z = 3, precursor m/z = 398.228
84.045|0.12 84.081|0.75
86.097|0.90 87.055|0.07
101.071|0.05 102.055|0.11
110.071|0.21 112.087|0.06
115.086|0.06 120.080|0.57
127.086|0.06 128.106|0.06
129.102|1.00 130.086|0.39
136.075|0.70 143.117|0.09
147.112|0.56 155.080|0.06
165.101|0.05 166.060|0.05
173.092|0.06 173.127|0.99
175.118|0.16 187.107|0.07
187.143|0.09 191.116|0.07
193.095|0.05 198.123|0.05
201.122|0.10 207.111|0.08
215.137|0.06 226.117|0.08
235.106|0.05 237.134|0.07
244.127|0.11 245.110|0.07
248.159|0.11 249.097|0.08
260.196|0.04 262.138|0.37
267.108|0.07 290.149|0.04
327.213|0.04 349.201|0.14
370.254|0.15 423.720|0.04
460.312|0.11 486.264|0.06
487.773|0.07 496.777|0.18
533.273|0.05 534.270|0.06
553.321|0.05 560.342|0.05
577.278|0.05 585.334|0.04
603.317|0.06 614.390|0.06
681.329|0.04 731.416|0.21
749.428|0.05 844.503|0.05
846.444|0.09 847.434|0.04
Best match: SIERVFAKN[Deamidated]K [99%]
Modifications: deamidation on N9 | Monoisotopic mass: 1191.6612 Da | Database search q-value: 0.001 | Observed mass: 1191.662 Da
Fragment annotation:
147.112  y1
262.138  y2
496.777  y8(2+)
553.321  y9(2+)
201.122  b2
486.264  b4
585.334  b5
129.102  y1-H2O
130.086  y1-NH3
244.127  y2-H2O
245.110  y2-NH3
187.107  y3-NH3(2+)
487.773  y8-H2O(2+)
173.127  a2
84.045  imm(E-H2O)
84.081  imm(K-NH3)
86.097  imm(L/I)
102.055  imm(E)
112.087  imm(R-NH3)
120.080  imm(F)

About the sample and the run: Enzyme: trypsin. Fragmentation: HCD; instrument: Q Exactive Plus.